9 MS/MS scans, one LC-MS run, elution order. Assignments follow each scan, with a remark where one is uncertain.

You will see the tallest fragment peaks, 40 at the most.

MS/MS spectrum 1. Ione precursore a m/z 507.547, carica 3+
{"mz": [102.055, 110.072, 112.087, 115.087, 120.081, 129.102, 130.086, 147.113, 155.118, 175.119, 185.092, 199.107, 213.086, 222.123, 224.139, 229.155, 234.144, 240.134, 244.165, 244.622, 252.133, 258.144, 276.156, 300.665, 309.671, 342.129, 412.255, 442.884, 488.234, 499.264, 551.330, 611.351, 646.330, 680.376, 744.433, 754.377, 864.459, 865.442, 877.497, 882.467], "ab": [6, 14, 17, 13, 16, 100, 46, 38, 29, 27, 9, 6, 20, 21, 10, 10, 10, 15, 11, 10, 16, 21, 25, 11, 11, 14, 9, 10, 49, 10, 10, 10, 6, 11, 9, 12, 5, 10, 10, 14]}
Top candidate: VSRSS[Phospho]FSSDPDEK
Assignment confidence: 30%
Lower-ranked matches: VSRS[Phospho]SFSSDPDEK 20%; VS[Phospho]RSSFSSDPDEK 15%; VSRSSFS[Phospho]SDPDEK 15%
Annotation, taking the likeliest candidate: 102.06: immonium E, 112.09: immonium R-NH3, 120.08: immonium F, 129.10: y1-H2O, 130.09: y1-NH3, 147.11: y1, 244.62: y4^2, 258.14: y2-H2O, 276.16: y2, 342.13: int. PDE, 488.23: y4, 499.26: b5-H3PO4, 646.33: b6-H3PO4

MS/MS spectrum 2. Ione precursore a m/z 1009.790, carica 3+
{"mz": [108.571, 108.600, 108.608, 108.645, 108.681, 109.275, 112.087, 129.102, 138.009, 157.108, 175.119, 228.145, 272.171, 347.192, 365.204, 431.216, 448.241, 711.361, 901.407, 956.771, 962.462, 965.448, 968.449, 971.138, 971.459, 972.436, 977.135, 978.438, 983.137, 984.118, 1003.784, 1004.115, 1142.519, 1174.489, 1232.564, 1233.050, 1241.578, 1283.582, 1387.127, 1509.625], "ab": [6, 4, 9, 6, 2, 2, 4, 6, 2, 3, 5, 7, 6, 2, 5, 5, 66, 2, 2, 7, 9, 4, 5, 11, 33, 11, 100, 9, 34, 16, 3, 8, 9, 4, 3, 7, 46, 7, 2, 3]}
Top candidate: RAHT[Phospho]PTPGIYMGRPTHSGGGGGGGGGGGGGGGGR
Assignment confidence: 50%
Lower-ranked matches: RAHTPT[Phospho]PGIYMGRPTHSGGGGGGGGGGGGGGGGR 10%
Annotation, taking the likeliest candidate: 112.09: immonium R-NH3, 157.11: y1-H2O, 175.12: y1, 228.15: b2, 347.19: b3-H2O, 365.20: b3, 448.24: b4-H3PO4, 977.14: precursor-H3PO4^3, 1003.78: precursor-H2O^3, 1004.12: precursor-NH3^3, 1142.52: y28^2, 1174.49: y18, 1232.56: y30-H2O^2, 1233.05: y30-NH3^2, 1241.58: y30^2, 1387.13: y33-H3PO4^2

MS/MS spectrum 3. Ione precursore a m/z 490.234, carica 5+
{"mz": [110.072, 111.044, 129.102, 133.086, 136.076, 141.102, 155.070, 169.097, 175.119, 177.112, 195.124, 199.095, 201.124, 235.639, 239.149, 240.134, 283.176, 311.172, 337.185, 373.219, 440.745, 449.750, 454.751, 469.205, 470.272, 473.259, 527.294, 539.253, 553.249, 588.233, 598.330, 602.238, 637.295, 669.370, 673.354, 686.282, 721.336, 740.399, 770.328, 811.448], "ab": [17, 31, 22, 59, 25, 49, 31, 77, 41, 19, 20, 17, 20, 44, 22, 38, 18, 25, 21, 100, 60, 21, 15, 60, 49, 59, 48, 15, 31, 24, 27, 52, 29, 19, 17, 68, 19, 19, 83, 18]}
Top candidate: YRQRS[Phospho]PS[Phospho]PAPAPAPAAAAGPPTR
Assignment confidence: 95%
Stretches of unproven order: Y1-A9, P10-A11, P12-A13, P21-T22
Annotation: 136.08: immonium Y, 141.10: int. PA-CO, 169.10: int. PA, 175.12: y1, 235.64: y4^2, 240.13: int. APA, 311.17: int. APAA, 337.19: int. PAPA, 373.22: y3, 454.75: y10^2, 469.21: b7-H3PO4^2, 470.27: y4, 527.29: y5, 553.25: b9-H3PO4^2, 598.33: y6, 602.24: b9^2, 637.30: b11-H3PO4^2, 669.37: y7, 673.35: b5-H3PO4, 686.28: b11^2, 721.34: b13-H3PO4^2, 740.40: y8, 770.33: b13^2, 811.45: y9

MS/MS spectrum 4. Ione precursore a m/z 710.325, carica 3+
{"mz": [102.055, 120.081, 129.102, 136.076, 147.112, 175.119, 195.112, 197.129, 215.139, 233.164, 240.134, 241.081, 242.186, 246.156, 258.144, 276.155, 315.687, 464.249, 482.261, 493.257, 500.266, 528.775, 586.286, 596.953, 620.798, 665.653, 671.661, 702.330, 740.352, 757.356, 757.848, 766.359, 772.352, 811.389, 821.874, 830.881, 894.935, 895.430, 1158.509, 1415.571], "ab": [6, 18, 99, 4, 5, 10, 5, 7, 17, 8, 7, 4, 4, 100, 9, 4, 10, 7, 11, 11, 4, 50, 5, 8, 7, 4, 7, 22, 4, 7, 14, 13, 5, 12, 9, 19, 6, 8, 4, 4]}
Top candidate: ELKEQYS[Phospho]DAPEEIRDAR
Assignment confidence: 99%
Stretches of unproven order: E1-E4, Q5-S7, P10-E12, I13-D15
Annotation: 102.06: a1, 136.08: immonium Y, 175.12: y1, 215.14: a2, 240.13: int. KE-H2O, 242.19: int. LK, 246.16: y2, 258.14: int. KE, 315.69: y5^2, 482.26: b4-H2O, 493.26: y8^2, 500.27: b4, 528.78: y9^2, 586.29: y10^2, 620.80: y11-H3PO4^2, 702.33: y12-H3PO4^2, 740.35: int. PEEIRD, 757.85: b13-H3PO4^2, 766.36: y13-H3PO4^2, 830.88: y14-H3PO4^2, 894.94: y15-H3PO4^2, 895.43: y15-H3PO4^2 13C

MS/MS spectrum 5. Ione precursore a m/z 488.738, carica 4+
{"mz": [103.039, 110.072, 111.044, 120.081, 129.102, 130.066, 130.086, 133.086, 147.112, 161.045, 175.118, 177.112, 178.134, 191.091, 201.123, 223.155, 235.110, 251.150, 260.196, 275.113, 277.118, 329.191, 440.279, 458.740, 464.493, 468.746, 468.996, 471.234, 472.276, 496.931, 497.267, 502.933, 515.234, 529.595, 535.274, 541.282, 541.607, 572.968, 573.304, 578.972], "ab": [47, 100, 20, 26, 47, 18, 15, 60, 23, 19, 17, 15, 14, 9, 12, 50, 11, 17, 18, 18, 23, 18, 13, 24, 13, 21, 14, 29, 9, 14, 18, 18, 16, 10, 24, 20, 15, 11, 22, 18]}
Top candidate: HIDFSLRS[Phospho]PYGGGRPGR
Assignment confidence: 55%
Lower-ranked matches: HIDFS[Phospho]LRSPYGGGRPGR 30%
Annotation, taking the likeliest candidate: 110.07: immonium H, 120.08: immonium F, 175.12: y1, 223.16: a2, 251.15: b2, 329.19: y3, 458.74: y9^2, 529.60: y14^3

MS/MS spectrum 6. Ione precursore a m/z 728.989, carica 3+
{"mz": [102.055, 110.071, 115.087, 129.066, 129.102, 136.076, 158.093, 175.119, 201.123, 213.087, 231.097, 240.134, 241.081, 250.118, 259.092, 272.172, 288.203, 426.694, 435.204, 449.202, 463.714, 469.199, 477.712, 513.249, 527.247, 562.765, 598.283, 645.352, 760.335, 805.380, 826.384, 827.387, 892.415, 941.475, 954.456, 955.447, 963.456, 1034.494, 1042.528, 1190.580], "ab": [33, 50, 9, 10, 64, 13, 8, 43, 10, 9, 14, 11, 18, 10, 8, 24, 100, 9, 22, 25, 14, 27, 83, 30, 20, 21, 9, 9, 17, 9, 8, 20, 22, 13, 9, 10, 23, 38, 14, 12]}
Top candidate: NYS[Phospho]REQHGVAASC[Carbamidomethyl]LEDLR
Assignment confidence: 99%
Stretches of unproven order: N1-H7, G8-V9, L14-D16
Annotation: 102.06: immonium E, 110.07: immonium H, 136.08: immonium Y, 158.09: y1-NH3, 175.12: y1, 250.12: a2, 288.20: y2, 449.20: b7-H3PO4^2, 477.71: b8-H3PO4^2, 527.25: b9-H3PO4^2, 562.77: b10-H3PO4^2, 598.28: b11-H3PO4^2, 645.35: y5, 760.34: b6-H3PO4, 805.38: y6, 892.42: y7, 963.46: y8, 1034.49: y9, 1190.58: y11

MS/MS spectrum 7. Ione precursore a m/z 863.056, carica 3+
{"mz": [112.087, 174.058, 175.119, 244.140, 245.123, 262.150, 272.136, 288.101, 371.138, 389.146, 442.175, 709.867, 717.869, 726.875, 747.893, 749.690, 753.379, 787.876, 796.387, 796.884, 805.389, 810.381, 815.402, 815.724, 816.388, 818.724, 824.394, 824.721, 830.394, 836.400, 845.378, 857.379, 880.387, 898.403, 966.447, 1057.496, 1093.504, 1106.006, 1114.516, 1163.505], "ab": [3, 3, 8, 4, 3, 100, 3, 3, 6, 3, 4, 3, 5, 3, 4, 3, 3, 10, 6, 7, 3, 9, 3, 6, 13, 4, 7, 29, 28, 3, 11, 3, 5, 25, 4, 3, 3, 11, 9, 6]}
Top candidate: [Acetyl]-MNTAPSRPS[Phospho]PTRRDPYGFGDSR
Assignment confidence: 75%
Lower-ranked matches: [Acetyl]-MNTAPSRPSPT[Phospho]RRDPYGFGDSR 10%
Annotation, taking the likeliest candidate: 112.09: immonium R-NH3, 174.06: b1, 175.12: y1, 244.14: y2-H2O, 245.12: y2-NH3, 262.15: y2, 272.14: int. RD, 288.10: b2, 371.14: b3-H2O, 389.15: b3, 442.18: b4-H2O, 796.39: b14-H3PO4^2, 796.88: y14-H3PO4^2, 830.39: precursor-H3PO4^3, 845.38: b14^2, 857.38: precursor-NH3^3, 898.40: y8, 966.45: b9-H3PO4, 1114.52: b20-H3PO4^2, 1163.51: b20^2

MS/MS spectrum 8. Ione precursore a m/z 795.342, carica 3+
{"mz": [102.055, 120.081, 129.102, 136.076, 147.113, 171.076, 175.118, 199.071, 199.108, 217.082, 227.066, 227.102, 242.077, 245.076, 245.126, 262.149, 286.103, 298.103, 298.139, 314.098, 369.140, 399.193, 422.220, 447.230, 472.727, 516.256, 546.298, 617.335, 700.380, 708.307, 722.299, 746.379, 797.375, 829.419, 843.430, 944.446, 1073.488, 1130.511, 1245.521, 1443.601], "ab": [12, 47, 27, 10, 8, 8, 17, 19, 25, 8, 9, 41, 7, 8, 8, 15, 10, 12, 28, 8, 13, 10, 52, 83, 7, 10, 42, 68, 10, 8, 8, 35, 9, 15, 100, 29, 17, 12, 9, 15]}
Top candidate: FPDRLAEDEGDS[Phospho]EPEAVGQSR
Assignment confidence: 99%
Stretches of unproven order: F1-P2, D3-R4, L5-A6, D11-E13, G18-Q19
Annotation: 102.06: immonium E, 120.08: immonium F, 175.12: y1, 199.11: int. EP-CO, 217.08: int. ED-CO, 227.07: int. ED-H2O, 227.10: int. EP, 245.08: int. ED, 245.13: b2, 262.15: y2, 298.14: int. PEA, 422.22: y8^2, 447.23: y4, 472.73: b8^2, 516.26: b4, 546.30: y5, 617.34: y6, 700.38: b6, 722.30: b13-H3PO4^2, 746.38: y7, 829.42: b7, 843.43: y8, 944.45: b8, 1073.49: b9, 1130.51: b10, 1443.60: b13-H3PO4

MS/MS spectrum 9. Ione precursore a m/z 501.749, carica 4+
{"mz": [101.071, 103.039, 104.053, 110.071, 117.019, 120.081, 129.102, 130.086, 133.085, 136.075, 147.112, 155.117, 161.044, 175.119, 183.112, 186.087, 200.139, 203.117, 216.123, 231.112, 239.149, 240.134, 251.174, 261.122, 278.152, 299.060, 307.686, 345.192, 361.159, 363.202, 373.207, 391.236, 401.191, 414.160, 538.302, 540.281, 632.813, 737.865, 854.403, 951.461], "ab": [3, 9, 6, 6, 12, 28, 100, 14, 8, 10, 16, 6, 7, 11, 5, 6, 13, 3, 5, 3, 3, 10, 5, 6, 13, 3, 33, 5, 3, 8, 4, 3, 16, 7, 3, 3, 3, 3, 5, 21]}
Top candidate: AKYPS[Phospho]LGQKPGGSDFLMK
Assignment confidence: 99%
Stretches of unproven order: A1-K2, P4-Q8, S13-D14
Annotation: 101.07: immonium Q, 104.05: immonium M, 120.08: immonium F, 129.10: y1-H2O, 130.09: y1-NH3, 136.08: immonium Y, 147.11: y1, 183.11: b2-NH3, 200.14: b2, 261.12: y2-NH3, 278.15: y2, 345.19: b3-H2O, 363.20: b3, 391.24: y3, 414.16: int. PGGSD, 538.30: y4, 540.28: y10^2, 632.81: b12^2, 854.40: y8, 951.46: y9

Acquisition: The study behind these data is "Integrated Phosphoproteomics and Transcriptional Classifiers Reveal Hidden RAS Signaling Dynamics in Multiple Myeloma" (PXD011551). Species: Homo sapiens. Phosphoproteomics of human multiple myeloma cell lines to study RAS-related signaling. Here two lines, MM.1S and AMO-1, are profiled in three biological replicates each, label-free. Experimental condition: health: multiple myeloma; strain: AMO-1; extract: phosphopeptide enrichment (Fe3+-IMAC). Proteins were cut into peptides with trypsin. The instrument in this experiment was Q Exactive Plus; ions were fragmented by HCD.